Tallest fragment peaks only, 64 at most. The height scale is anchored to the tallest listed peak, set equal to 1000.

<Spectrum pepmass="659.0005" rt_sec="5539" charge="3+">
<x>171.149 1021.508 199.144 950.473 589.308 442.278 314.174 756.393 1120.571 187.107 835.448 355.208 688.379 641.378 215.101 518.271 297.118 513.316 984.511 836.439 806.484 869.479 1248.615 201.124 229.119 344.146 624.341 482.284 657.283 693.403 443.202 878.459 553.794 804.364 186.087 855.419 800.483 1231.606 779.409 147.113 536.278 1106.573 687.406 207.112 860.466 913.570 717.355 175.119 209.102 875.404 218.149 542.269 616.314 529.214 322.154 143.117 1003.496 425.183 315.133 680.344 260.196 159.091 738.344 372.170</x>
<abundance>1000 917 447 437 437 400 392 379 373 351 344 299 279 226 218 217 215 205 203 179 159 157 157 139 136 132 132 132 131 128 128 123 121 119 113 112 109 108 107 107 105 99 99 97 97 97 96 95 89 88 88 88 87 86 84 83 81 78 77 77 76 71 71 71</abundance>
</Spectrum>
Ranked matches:
#1 VVDVEGQQVADFVAYHAK	firm, 99%
PTMs: none
Formula: C89H135N23O28
Theoretical neutral mass: 1973.9847 Da
Matched intensity: 59%
Organism: Bacillus atrophaeus
Neutral mass: 1973.980 Da
Order taken from the database: V4-E5, G6-Q8
Fragment ions: 147.113 [y1], 171.149 [a2], 186.087 [int GQ], 187.107 [int VD-CO], 199.144 [b2], 201.124 [y2-NH3], 209.102 [int HA], 215.101 [int VD], 218.149 [y2], 229.119 [int VE], 314.174 [b3], 344.146 [int DVE], 355.208 [y3], 443.202 [int AYHA], 518.271 [y4], 589.308 [y5], 616.314 [y11-NH3(2+)], 680.344 [y12-NH3(2+)], 688.379 [y6], 717.355 [y13(2+)], 835.448 [y7], 855.419 [b8], 950.473 [y8], 1003.496 [y9-H2O], 1021.508 [y9], 1120.571 [y10], 1231.606 [y11-NH3]

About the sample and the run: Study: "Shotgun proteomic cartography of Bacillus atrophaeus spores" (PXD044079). Source species: Bacillus atrophaeus ATCC 9372. The sample: strain: ATCC 9372; material: spores; extract: SDS-PAGE single band, trypsin digest. Enzyme used for proteolysis: trypsin. Instrument | Q Exactive HF.